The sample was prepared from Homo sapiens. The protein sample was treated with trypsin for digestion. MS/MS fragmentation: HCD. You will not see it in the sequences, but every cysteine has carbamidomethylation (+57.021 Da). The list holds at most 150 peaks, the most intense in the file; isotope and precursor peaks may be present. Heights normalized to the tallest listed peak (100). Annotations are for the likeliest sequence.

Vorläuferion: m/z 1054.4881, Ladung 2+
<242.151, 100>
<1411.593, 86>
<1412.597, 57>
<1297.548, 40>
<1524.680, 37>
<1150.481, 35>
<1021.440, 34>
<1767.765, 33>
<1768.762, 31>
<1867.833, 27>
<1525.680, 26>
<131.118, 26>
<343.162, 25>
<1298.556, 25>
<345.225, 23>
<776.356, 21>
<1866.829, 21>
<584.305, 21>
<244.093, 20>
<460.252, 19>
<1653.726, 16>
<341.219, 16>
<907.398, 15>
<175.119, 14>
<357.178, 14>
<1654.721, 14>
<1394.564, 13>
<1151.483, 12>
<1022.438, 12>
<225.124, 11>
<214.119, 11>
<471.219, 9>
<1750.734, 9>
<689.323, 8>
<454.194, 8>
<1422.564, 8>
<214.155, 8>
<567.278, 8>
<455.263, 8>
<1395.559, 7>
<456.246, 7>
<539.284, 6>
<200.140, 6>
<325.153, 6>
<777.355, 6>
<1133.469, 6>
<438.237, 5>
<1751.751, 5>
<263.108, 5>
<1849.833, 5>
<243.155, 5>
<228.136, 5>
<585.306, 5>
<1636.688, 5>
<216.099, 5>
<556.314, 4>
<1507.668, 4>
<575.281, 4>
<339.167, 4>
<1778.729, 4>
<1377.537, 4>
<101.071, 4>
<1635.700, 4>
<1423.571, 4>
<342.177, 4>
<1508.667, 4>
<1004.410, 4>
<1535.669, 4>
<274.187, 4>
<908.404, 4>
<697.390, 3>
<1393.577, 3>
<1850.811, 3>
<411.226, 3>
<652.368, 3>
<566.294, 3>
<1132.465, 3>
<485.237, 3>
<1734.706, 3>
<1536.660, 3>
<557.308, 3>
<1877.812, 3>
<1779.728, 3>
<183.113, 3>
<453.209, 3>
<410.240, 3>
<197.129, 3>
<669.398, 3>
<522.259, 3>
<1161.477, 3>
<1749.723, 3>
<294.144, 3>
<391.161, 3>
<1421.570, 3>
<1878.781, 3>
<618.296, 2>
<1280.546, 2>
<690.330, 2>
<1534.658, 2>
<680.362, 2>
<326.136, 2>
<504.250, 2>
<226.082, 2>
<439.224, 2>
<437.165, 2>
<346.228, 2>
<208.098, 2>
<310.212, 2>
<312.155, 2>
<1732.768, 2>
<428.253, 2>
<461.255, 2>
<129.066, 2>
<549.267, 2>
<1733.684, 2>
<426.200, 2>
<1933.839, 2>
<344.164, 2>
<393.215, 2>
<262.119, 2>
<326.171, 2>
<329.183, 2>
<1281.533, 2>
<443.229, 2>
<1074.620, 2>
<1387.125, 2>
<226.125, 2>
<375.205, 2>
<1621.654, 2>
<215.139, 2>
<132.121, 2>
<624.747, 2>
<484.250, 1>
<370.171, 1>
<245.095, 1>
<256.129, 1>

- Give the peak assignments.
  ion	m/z
y1	175.119
y2	274.187
y3	345.225
y4	460.252
y5	575.281
y6	689.323
y7	776.356
y8	907.398
y9	1021.440
y10	1150.481
y11	1297.548
y12	1411.593
y13	1524.680
y14	1653.726
y15	1767.765
y16	1866.829
b2	242.151
b3	341.219
b4	455.263
b5	584.305
b6	697.390
y4-NH3	443.229
y9-NH3	1004.410
y10-H2O	1132.465
y12-H2O	1393.577
y12-NH3	1394.564
y14-H2O	1635.700
y14-NH3	1636.688
y15-NH3	1750.734
b2-NH3	225.124
b4-NH3	438.237
b5-H2O	566.294
b5-NH3	567.278
b6-NH3	680.362
a2	214.155
a5	556.314
a6	669.398
internal-QV-CO	200.140
internal-VN	214.119
internal-NE-CO	216.099
internal-NE-H2O	226.082
internal-QV	228.136
internal-NE	244.093
internal-NF	262.119
internal-VNE-H2O	325.153
internal-NEI-H2O	339.167
internal-QVN	342.177
internal-VNE	343.162
internal-NEI	357.178
internal-INF	375.205
internal-NFE	391.161
internal-VNEI	456.246
internal-QVNE	471.219
internal-EINF	504.250
imm(Q)	101.071
b2-NH3 isotope	226.125
b2 isotope	243.155
internal-NE isotope	245.095
internal-VNE isotope	344.164
y3 isotope	346.228
y4 isotope	461.255
b5 isotope	585.306
y6 isotope	690.330
y7 isotope	777.355
y8 isotope	908.404
y9 isotope	1022.438
y10 isotope	1151.483
y11 isotope	1298.556
y12-NH3 isotope	1395.559
y12 isotope	1412.597
y13 isotope	1525.680
y14 isotope	1654.721
y15-NH3 isotope	1751.751
y15 isotope	1768.762
y16 isotope	1867.833

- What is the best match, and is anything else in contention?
  LQVNEINFENMSNDDAVR (0.99)